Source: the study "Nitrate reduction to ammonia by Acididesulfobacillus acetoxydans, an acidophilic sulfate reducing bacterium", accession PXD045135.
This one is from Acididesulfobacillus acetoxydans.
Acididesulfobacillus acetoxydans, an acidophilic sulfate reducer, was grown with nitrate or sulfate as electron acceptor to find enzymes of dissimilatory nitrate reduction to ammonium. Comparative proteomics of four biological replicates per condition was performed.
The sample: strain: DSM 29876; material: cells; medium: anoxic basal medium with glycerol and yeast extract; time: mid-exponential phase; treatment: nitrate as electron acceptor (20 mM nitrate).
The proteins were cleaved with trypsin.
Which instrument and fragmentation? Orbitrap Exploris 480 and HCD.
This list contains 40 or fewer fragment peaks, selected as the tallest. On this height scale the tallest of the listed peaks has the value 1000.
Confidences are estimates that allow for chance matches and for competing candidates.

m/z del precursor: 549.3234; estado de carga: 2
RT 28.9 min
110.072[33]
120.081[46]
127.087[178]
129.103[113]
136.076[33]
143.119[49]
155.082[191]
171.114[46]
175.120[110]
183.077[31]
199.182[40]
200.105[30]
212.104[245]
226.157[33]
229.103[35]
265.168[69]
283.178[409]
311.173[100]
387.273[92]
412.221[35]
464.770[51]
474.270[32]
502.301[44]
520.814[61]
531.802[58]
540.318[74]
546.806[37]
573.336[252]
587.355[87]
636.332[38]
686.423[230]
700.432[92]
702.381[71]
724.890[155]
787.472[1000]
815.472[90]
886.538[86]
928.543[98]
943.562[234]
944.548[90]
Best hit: GPGVTIADVLR, 0.99
Modifications: none
Elemental formula: C48H84N14O15
Calculated mass: 1096.6241 Da
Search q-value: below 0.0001
Species: Acididesulfobacillus acetoxydans
Observed mass: 1096.632 Da
Residues whose order the peaks leave open: V9-L10
Fragment assignments: 127.087 [a2+]; 155.082 [b2+]; 175.120 [y1+]; 212.104 [b3+]; 283.178 [a4+]; 311.173 [b4+]; 387.273 [y3+]; 412.221 [b5+]; 502.301 [y4+]; 520.814 [y10++]; 540.318 [precursor-H2O++]; 573.336 [y5+]; 686.423 [y6+]; 787.472 [y7+]; 886.538 [y8+]; 943.562 [y9+]